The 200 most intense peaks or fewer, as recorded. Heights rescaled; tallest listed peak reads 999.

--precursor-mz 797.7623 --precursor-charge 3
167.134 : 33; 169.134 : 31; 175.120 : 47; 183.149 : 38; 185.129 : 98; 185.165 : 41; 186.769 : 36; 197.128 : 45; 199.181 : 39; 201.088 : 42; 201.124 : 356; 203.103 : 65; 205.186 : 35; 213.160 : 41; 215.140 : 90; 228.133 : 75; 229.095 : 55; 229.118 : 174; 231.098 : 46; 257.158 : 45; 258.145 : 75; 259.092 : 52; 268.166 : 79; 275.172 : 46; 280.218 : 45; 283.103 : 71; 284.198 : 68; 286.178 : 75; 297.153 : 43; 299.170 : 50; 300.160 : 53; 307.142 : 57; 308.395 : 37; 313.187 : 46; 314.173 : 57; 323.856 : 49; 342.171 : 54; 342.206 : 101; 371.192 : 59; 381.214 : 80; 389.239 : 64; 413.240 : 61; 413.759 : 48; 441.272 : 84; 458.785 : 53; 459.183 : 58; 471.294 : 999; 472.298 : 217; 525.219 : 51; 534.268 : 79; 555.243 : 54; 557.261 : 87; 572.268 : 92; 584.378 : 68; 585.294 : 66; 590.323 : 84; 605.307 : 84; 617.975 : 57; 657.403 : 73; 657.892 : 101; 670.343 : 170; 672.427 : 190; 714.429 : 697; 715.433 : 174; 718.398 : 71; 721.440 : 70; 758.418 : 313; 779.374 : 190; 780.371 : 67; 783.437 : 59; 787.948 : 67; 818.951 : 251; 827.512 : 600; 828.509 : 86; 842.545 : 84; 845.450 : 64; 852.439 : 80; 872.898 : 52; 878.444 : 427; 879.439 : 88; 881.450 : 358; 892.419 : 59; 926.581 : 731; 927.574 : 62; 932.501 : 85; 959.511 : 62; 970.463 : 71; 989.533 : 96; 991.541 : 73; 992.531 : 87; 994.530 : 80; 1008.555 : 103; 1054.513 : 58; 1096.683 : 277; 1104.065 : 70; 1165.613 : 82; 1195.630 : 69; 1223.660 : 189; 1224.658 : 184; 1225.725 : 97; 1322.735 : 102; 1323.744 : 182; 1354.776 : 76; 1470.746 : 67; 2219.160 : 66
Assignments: 275.172 (y2), 471.294 (y4), 584.378 (y5), 721.440 (y6), 1008.555 (y8), 1223.660 (y10), 1322.735 (y11), 718.398 (y12++), 1104.065 (y19++), 185.129 (b2), 286.178 (b3), 258.145 (y2-NH3), 991.541 (y8-NH3), 268.166 (b3-H2O), 472.298 (y4 isotope), 1224.658 (y10 isotope)
Peptide matches: {"ALTENNIAEIVSQWTHIPVQK": "high, 99%"}
Calculated monoisotopic mass: 2390.2594 Da; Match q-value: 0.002; Protein's organism: Helicobacter pylori; Measured neutral mass: 2390.265 Da; Specificity: one end was not made by the enzyme

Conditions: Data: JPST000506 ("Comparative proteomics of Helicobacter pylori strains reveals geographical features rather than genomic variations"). The sample: organism: Helicobacter pylori. Digestion of the proteins employed trypsin.